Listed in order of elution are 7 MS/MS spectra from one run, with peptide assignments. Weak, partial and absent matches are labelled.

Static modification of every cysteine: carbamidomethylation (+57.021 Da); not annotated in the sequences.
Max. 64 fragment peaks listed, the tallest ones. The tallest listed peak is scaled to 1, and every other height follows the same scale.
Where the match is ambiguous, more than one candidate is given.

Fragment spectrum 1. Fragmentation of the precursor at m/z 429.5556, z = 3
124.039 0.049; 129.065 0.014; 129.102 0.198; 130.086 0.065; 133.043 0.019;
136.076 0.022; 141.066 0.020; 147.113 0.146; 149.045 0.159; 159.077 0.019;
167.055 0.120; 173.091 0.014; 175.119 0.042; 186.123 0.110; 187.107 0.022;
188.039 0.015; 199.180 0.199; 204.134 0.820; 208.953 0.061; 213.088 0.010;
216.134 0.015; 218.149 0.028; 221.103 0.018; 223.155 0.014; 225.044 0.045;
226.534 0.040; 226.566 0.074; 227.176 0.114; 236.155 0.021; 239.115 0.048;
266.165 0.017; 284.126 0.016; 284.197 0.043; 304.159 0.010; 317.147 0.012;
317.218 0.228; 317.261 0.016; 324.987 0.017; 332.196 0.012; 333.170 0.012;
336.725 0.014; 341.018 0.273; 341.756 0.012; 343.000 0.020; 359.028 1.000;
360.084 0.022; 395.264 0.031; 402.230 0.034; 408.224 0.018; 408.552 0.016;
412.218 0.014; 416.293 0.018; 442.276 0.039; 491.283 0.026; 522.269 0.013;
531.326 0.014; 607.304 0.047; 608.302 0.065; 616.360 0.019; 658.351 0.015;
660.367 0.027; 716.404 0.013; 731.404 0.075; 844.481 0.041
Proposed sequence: GM[+15.9949]THIAEDRLK (prob. 90%)
Intensity explained: 14%; From protein: ATPase component of uncharacterized ABC-type transporter (Ferpe_0005, H9U9H5); Taxon: Fervidobacterium pennivorans; Order not shown by the fragments: G1-T3, R9-L10
Assignments: y1-H2O 129.102, y1-NH3 130.086, b2-CH4SO 141.066, y1 147.113, y4^2 266.165, precursor-CH4SO^3 408.224, y3 416.293, y8^2 491.283, y4 531.326, y5 660.367, y6 731.404, y7 844.481

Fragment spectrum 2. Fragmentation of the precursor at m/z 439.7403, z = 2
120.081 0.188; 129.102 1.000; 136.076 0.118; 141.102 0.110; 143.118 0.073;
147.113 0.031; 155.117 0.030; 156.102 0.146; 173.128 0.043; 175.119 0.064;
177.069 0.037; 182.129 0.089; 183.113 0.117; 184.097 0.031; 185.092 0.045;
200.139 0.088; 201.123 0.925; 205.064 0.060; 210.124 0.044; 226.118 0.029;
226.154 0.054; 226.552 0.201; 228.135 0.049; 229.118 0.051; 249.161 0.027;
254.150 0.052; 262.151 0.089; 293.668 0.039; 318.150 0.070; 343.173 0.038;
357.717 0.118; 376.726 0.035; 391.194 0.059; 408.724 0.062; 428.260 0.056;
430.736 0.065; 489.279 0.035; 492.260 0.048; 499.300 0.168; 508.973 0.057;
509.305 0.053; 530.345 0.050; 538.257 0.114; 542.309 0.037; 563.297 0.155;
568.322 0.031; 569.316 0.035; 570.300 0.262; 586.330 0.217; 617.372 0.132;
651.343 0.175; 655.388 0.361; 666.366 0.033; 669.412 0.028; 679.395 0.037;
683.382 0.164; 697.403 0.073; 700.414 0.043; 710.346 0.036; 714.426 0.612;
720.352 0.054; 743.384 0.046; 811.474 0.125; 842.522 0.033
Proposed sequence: QVIFESR (prob. 70%)
Assignments: imm F 120.081, y1 175.119, a2 200.139, b2-H2O 210.124, b2 228.135, y2 262.151, y3 391.194, precursor-H2O^2 430.736, y4 538.257, y5 651.343

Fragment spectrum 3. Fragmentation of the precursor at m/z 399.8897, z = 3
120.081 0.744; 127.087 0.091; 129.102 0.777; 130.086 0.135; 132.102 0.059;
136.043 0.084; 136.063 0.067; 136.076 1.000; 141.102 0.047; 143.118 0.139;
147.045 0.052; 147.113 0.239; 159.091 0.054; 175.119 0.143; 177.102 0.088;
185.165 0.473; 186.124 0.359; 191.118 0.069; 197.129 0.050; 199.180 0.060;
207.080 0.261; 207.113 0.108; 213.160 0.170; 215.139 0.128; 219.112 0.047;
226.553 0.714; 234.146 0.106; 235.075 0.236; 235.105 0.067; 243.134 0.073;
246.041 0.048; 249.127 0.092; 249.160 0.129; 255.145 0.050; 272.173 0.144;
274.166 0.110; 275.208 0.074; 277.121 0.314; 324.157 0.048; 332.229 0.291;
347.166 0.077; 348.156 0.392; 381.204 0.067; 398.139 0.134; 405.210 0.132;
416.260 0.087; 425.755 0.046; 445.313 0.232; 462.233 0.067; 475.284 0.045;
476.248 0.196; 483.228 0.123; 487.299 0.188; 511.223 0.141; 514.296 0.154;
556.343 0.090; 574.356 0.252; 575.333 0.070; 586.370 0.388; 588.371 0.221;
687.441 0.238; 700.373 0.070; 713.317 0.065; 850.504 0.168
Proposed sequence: IM[+31.9898]AYIEIGKK (prob. 85%)
Intensity explained: 41%; From protein: L-glutamate gamma-semialdehyde dehydrogenase (Ferpe_1995, H9UEV0); Taxon: Fervidobacterium pennivorans; Order not shown by the fragments: I1-M2
Assignments: y1-H2O 129.102, y1-NH3 130.086, imm Y 136.076, y1 147.113, a2 249.127, y2 275.208, b2 277.121, y3 332.229, b3 348.156, int M[+31.9898]AY 398.139, y7^2 425.755, y4 445.313, a4 483.228, b4 511.223, y5-H2O 556.343, y5 574.356, y6 687.441, y7 850.504

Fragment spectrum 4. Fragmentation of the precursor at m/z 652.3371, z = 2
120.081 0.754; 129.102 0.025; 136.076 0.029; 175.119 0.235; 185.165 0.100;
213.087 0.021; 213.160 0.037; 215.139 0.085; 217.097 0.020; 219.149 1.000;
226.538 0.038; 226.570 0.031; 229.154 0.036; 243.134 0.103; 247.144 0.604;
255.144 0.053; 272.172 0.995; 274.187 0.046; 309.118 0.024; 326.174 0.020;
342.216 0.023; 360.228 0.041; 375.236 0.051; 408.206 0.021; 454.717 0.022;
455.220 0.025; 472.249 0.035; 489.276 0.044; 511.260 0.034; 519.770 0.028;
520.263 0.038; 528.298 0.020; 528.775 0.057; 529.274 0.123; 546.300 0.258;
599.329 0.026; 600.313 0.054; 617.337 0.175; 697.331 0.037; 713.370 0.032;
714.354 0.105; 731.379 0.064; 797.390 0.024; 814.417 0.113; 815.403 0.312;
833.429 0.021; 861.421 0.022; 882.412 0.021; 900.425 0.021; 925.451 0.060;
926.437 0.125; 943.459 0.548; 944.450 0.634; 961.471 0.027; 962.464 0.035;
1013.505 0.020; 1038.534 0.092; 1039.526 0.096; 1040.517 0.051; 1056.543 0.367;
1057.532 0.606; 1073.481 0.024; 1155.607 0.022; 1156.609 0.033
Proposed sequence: FVIETN[-17.0265]AGNTVR (prob. 65%)
Assignments: imm F 120.081, y1 175.119, int VI-CO 185.165, int VI 213.160, int IE-CO 215.139, a2 219.149, int IE 243.134, b2 247.144, y2 274.187, b3-H2O 342.216, b3 360.228, y3 375.236, y8^2 408.206, y4-NH3 472.249, b4 489.276, y10-H2O^2 520.263, y5-H2O 528.298, y10^2 529.274, y5 546.300, y6-H2O 599.329, y6-NH3 600.313, y6 617.337, y7-NH3 697.331, y7 714.354, b8-H2O 797.390, b8 815.403, y9-H2O 926.437, y9 944.450, y10-H2O 1039.526, y10-NH3 1040.517, y10 1057.532, y11 1156.609

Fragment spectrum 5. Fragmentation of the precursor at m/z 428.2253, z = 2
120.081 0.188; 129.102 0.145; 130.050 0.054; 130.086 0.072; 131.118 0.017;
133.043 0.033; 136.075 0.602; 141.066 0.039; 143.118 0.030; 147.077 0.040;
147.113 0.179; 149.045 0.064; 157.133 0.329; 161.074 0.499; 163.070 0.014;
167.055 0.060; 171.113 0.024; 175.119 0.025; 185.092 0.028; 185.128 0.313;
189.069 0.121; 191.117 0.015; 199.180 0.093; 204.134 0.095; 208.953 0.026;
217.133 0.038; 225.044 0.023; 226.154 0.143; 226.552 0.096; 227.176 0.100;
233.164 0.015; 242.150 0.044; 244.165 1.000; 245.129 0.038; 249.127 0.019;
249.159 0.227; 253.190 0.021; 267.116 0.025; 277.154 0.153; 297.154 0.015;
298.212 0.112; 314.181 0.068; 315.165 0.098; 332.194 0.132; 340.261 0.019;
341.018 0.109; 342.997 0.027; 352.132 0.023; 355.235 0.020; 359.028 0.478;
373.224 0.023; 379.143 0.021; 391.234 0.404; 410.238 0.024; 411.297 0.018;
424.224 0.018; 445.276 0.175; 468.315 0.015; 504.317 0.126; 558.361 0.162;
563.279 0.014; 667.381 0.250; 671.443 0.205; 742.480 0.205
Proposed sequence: GMYIFPK (prob. 98%)
Intensity explained: 54%; From protein: ABC-type dipeptide transport system, periplasmic component (Ferpe_1837, H9UEE5); Taxon: Fervidobacterium pennivorans; Order not shown by the fragments: G1-M2
Assignments: imm F 120.081, y1-H2O 129.102, y1-NH3 130.086, imm Y 136.075, y1 147.113, a2 161.074, b2 189.069, int FP-CO 217.133, y2-H2O 226.154, y2 244.165, int FP 245.129, int YI-CO 249.159, int YI 277.154, b3 352.132, y3-H2O 373.224, y3 391.234, int YIF 424.224, y4 504.317, y5 667.381

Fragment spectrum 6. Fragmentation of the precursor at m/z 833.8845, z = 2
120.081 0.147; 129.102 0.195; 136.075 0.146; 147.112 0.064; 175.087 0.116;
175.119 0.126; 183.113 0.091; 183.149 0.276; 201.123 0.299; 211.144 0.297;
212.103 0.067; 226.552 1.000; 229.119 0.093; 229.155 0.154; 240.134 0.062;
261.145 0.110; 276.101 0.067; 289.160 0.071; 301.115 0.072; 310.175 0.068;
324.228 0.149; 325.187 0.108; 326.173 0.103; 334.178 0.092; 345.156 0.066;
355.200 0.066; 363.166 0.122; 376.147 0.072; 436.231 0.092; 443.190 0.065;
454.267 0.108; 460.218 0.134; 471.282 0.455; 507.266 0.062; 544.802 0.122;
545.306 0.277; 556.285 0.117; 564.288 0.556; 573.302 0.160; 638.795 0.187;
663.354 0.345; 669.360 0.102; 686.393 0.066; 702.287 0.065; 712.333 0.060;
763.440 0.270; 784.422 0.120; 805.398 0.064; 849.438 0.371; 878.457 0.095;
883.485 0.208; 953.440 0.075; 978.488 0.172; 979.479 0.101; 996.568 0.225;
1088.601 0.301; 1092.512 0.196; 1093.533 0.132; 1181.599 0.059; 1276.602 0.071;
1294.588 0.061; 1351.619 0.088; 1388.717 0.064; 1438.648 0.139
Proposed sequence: EVSGW[+15.9949]NEWVGAFNR (prob. 90%)
Intensity explained: 31%; From protein: ABC-type sugar transport system, periplasmic component (Ferpe_1216, H9UCR1); Taxon: Fervidobacterium pennivorans; Order not shown by the fragments: E1-V2
Assignments: imm F 120.081, y1 175.119, a2 201.123, b2 229.119, y2 289.160, y3 436.231, y4 507.266, y5 564.288, y10-H2O^2 638.795, y6 663.354, y7 849.438, y8 978.488, y9 1092.512, y10-H2O 1276.602, y10 1294.588, y11 1351.619, y12 1438.648

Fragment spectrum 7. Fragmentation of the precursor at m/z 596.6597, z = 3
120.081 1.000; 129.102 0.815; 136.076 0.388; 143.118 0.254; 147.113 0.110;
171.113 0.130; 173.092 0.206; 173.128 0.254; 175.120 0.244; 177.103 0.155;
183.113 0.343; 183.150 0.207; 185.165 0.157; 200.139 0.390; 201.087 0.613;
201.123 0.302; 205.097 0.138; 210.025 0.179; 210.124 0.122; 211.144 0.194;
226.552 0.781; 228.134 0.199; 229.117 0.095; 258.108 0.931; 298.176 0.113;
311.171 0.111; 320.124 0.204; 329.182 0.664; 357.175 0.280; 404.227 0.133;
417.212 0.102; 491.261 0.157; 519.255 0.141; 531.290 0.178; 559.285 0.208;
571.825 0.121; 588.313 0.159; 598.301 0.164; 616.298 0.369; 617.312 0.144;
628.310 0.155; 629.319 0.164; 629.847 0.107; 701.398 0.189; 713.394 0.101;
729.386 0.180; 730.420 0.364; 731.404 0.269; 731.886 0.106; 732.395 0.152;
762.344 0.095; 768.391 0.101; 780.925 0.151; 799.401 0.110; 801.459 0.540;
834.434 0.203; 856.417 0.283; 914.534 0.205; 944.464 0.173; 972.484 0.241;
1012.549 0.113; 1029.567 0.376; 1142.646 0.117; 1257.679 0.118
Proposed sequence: QVVGFDIDIANELAKR (prob. 99%)
Intensity explained: 33%; From protein: Amino acid ABC transporter substrate-binding protein, PAAT family (Ferpe_1208, H9UCQ3); Taxon: Fervidobacterium pennivorans; Order not shown by the fragments: Q1-V2, V3-F5, N11-K15
Assignments: imm F 120.081, y1 175.120, a2 200.139, b2-H2O 210.124, b2 228.134, int GFD 320.124, int NEL 357.175, b5 531.290, y10^2 571.825, b6-H2O 628.310, y6-NH3 713.394, y6 730.420, y14^2 780.925, y7 801.459, b8-H2O 856.417, y8 914.534, y9-NH3 1012.549, y9 1029.567, y10 1142.646, y11 1257.679

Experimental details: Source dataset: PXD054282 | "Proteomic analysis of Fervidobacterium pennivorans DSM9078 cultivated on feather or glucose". Sampled organism(s): Fervidobacterium pennivorans DSM 9078. Conditions of this sample: strain: DSM 9078; genome: CP003260. Digestion: trypsin. Acquisition instrument: Orbitrap Exploris 480.